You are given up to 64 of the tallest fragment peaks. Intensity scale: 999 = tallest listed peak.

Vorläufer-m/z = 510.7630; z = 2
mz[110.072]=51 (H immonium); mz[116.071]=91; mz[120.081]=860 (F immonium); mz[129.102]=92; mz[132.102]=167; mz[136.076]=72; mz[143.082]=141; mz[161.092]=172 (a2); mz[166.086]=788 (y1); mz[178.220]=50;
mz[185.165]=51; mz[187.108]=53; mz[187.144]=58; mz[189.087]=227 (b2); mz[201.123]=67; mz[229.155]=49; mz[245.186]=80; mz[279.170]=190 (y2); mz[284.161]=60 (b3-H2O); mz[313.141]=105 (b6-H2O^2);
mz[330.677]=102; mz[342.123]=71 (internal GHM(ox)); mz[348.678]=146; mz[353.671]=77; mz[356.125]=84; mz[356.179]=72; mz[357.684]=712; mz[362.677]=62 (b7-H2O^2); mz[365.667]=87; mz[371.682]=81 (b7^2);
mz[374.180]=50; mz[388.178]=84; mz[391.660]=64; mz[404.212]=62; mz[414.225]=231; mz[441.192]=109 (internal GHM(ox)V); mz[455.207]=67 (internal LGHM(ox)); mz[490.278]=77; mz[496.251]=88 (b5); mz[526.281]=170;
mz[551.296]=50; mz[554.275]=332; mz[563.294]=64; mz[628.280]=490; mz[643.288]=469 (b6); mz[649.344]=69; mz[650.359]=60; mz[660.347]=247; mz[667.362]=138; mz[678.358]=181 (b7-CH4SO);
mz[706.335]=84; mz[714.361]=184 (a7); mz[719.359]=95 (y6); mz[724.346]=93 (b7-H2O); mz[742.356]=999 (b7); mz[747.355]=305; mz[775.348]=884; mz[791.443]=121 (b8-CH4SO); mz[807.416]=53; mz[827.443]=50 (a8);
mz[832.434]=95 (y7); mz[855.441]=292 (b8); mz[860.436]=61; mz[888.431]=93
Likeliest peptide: STLGHM(ox)VLF
Certainty: 99%
Lower-ranked matches: none close
Chemical formula: C46H73N11O13S | Share of listed intensity explained: 48% | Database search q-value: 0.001 | Protein's organism: Homo sapiens | Neutral mass: 1019.511 Da | Stretches of unproven order: S1-T2, G4-H5

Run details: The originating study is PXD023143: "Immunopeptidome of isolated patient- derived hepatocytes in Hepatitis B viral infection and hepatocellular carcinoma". In terms of species, the sample is from Homo sapiens. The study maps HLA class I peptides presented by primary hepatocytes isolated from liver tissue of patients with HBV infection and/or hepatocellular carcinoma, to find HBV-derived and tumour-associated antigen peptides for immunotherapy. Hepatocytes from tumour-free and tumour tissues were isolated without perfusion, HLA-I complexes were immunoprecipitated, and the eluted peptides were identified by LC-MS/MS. Experimental condition: extract: HLA-I bound peptides (immunoprecipitation). A protease was not used on the sample before the peptides were measured. Fragmentation was carried out by HCD, with Orbitrap Fusion Lumos as the instrument.